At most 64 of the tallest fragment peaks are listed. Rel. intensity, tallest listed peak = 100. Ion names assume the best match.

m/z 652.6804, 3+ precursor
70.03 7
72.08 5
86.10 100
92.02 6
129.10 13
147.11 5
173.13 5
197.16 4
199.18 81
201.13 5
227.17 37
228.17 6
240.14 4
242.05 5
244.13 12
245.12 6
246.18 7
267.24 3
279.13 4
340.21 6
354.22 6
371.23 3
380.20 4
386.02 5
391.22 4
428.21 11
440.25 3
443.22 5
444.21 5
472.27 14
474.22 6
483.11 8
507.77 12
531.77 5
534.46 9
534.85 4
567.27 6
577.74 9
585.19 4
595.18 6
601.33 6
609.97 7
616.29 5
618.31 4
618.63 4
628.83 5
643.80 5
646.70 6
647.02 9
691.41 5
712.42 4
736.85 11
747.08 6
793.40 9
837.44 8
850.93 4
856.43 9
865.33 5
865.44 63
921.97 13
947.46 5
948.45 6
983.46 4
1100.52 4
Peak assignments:
86.10	imm. L/I
199.18	a2
865.44	y16^2
227.17	b2
921.97	y17^2
736.85	y13^2
793.40	y14^2
856.43	y16-18^2
246.18	y2
601.33	y5
628.83	y11^2
443.22	GQKE internal
72.08	imm. V
147.11	y1
371.23	b4
Putative IDs: {"LLGSLESDLNGQKEPEVK": "90%"}
Calculated monoisotopic mass: 1955.0211 Da | Error: -0.9 ppm | Matched intensity: 55% | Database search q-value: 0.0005 | Precursor neutral mass: 1955.019 Da

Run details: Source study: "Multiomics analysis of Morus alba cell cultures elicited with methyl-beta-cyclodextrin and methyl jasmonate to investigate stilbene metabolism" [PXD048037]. Organism(s): Morus alba. Recorded for this sample: material: suspension culture cells; extract: total protein, phenol extraction, tryptic digest; treatment: control (unelicited); time: 72 h. Proteins were proteolysed with trypsin. Fragmentation by CID; spectra measured on 6550 iFunnel Q-TOF LC/MS.